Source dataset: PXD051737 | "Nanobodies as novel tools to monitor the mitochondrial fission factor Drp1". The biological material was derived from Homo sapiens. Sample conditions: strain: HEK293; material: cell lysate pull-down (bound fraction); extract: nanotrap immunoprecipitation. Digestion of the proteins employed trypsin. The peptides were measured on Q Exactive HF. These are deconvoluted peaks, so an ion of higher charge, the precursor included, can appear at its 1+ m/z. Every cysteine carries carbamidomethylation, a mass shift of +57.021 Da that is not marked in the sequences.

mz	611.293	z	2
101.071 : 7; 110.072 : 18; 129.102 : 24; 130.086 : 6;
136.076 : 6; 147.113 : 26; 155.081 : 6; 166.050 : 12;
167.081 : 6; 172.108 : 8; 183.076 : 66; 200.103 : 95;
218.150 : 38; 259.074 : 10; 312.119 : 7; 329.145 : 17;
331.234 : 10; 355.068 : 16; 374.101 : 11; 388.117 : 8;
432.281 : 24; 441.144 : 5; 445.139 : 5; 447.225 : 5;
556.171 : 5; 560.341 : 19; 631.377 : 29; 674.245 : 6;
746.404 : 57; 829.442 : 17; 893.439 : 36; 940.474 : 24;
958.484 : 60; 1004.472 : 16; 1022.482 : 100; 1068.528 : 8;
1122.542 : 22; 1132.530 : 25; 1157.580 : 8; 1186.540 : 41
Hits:
  AQEM[+15.9949]DAQTIAK, 99%
Molecular formula: C49H84N14O20S; Monoisotopic mass: 1220.5707 Da; Cleavages seen: 9 of 10; Protein's organism: Homo sapiens
Ion assignments: 101.071 imm. Q; 129.102 y1-H2O+; 130.086 y1-NH3+; 147.113 y1+; 172.108 a2+; 183.076 b2-NH3+; 200.103 b2+; 218.150 y2+; 312.119 b3-NH3+; 329.145 b3+; 331.234 y3+; 432.281 y4+; 447.225 y8++; 560.341 y5+; 631.377 y6+; 746.404 y7+; 829.442 y8-CH4SO+; 893.439 y8+; 958.484 y9-CH4SO+; 1004.472 y9-H2O+; 1022.482 y9+; 1132.530 y10-H2O+